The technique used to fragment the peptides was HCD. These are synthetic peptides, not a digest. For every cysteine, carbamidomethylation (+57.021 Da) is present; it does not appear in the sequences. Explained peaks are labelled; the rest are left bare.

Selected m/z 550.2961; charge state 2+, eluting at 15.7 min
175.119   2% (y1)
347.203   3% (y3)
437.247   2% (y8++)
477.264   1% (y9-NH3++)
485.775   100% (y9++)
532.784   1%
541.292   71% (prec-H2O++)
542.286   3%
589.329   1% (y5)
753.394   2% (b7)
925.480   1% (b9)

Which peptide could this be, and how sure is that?
EPGARLEATR
ID confidence: 0.99

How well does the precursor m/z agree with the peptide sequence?
Calculation gives m/z 550.2964, hence an error of -0.5 ppm.

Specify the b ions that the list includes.
b7 and b9.

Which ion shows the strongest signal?
The identity of the m/z 485.775 peak is y9++: the last 9 residues (PGARLEATR), charge 2+.